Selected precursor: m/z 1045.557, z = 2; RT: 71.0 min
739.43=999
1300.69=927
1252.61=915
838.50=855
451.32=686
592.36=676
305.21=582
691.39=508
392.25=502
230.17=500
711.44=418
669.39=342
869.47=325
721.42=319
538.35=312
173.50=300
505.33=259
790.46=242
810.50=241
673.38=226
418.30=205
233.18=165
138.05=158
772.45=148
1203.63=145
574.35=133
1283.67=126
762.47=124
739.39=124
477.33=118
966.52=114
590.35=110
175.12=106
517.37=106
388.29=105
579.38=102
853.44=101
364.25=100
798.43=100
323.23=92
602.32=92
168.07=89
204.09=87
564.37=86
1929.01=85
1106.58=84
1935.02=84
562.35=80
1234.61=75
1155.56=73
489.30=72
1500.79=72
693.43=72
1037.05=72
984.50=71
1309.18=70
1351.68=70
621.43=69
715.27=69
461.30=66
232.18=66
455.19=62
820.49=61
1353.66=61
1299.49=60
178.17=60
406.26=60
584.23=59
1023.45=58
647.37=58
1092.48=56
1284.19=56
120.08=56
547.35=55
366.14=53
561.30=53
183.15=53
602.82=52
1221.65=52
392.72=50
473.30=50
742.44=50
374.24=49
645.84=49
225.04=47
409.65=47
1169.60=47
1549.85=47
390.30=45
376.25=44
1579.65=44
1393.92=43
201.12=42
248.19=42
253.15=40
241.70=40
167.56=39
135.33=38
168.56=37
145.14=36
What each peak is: y1 at 451.32; y2 at 538.35; y3 at 669.39; y4 at 798.43; y5 at 869.47; y6 at 984.50; y8 at 1155.56; y9 at 1252.61; y10 at 1351.68; b1 at 392.25; b2 at 505.33; b3 at 592.36; b4 at 739.43; b5 at 838.50; b9 at 1221.65; y9-H2O at 1234.61; b3-H2O at 574.35; b4-H2O at 721.42; b5-H2O at 820.49; b9-H2O at 1203.63; a1 at 364.25; a2 at 477.33; a3 at 564.37; a4 at 711.44; a5 at 810.50; parent-NH3^2+ at 1037.05; int LS at 201.12; int PGNDA at 455.19; int PGNDAE at 584.23; immonium F at 120.08; whole tag at 305.21
Rank 1: (tmtpro)-SLSFVPGNDAEMSK(tmtpro) [almost certain]
PTMs: a TMTpro tag on the N-terminus and a TMTpro tag on K14 | Formula: C79[13C]14H150N18[15N]4O29S | Monoisotopic mass: 2089.1011 Da | Explained intensity: 54% | Bonds covered: 12 of 13 | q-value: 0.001 | Measured neutral mass: 2089.099 Da

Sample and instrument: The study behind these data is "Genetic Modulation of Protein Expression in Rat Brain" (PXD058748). Organism(s): Rattus norvegicus. Sample details: material: whole brain. Protein cleavage by trypsin. Spectra were acquired by HCD fragmentation; the instrument was Orbitrap Fusion.